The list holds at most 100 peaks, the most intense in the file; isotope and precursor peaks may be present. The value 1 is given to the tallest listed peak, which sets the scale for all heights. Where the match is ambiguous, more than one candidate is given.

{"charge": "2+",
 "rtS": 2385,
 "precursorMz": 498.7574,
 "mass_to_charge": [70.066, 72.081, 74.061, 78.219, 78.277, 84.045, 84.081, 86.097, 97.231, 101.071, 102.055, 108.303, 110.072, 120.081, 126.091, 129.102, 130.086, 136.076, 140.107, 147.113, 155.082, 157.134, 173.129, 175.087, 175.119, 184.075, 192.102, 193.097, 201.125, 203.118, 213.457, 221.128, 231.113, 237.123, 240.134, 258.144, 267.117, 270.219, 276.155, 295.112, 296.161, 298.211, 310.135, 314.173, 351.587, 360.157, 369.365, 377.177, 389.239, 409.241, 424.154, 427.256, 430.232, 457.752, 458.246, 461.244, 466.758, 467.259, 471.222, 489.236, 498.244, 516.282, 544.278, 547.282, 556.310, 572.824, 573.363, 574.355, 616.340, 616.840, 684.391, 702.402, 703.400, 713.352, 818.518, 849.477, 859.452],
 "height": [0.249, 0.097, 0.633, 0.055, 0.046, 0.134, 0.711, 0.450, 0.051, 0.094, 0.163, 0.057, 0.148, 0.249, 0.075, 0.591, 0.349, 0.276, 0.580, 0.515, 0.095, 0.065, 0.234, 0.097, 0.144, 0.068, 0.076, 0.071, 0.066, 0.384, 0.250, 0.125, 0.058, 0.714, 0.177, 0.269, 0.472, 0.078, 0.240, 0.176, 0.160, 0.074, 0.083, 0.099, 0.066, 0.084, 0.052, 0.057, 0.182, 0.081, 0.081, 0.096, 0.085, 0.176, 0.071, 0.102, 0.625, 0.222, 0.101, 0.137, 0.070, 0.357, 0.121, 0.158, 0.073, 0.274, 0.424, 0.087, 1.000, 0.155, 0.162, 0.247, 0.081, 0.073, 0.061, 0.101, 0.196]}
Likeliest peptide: M[+15.9949]FEK[+56.0262]LEK - 0.90
Calculated mass: 995.4998 Da
Bond coverage: 6 of 6
Protein match: Trifunctional enzyme subunit alpha, mitochondrial (Hadha, Q8BMS1)
Position in protein: 126-132
Peaks accounted for: 147.113 [y1 +K], 276.155 [y2 +E], 389.239 [y3 +L], 573.363 [y4 +K[+56.0262]], 702.402 [y5 +E], 849.477 [y6 +F], 295.112 [b2 +M[+15.9949]F], 424.154 [b3 +E], 129.102 [y1-H2O], 130.086 [y1-NH3], 258.144 [y2-H2O], 684.391 [y5-H2O], 231.113 [b2-CH4SO], 360.157 [b3-CH4SO], 544.278 [b4-CH4SO], 267.117 [a2], 466.758 [precursor-CH4SO 2+], 427.256 [EK[+56.0262]L internal], 461.244 [FEK[+56.0262] internal], 84.045 [imm E-H2O], 84.081 [imm K-NH3], 86.097 [imm L/I], 102.055 [imm E], 120.081 [imm F], 467.259 [precursor-CH4SO 2+ isotope], 703.400 [y5 isotope]

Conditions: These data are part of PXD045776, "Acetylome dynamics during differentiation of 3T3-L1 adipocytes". The biological material was derived from Mus musculus. Conditions of this sample: strain: 3T3-L1; material: differentiating adipocyte cells; extract: acetyl-lysine peptide immunoaffinity enrichment. Proteins were digested with trypsin. Acquisition instrument: Q Exactive HF.